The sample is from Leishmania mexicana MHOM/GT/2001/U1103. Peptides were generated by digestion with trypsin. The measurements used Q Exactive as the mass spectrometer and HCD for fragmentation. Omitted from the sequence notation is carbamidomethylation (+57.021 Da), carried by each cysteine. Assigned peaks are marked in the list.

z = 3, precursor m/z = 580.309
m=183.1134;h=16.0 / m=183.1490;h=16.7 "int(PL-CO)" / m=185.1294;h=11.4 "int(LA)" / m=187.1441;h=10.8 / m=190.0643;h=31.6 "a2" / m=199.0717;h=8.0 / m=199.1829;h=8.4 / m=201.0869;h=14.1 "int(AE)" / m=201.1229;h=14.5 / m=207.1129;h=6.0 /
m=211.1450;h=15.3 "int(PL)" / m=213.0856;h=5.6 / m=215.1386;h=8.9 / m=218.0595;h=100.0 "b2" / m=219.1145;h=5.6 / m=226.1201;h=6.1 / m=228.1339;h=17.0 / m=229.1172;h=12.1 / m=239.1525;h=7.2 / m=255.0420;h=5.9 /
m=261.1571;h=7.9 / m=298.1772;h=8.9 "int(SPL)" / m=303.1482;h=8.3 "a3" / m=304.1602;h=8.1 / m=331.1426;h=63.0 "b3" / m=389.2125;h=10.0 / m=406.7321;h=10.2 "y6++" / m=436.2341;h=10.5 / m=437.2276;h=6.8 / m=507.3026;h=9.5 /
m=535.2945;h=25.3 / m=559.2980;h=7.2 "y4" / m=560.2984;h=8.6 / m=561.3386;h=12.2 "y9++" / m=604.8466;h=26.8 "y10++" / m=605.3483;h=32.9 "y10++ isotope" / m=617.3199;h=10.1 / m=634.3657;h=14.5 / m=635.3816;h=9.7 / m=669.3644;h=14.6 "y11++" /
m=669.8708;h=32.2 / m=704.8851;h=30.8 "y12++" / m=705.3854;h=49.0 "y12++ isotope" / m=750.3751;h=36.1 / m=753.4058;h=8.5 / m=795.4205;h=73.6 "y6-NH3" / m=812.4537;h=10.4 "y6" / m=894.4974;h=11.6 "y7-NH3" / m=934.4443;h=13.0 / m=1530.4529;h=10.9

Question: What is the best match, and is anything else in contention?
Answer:
#1 CGLAESPLVPRPWTR (high, 99%)

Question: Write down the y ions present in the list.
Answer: y4, y6, y9, y10, y11 and y12.

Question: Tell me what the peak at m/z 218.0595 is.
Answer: Ion: b2. m/z: 218.0595. Corresponds to the first 2 residues (CG), charge 1+.

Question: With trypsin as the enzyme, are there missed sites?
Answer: Count: 0.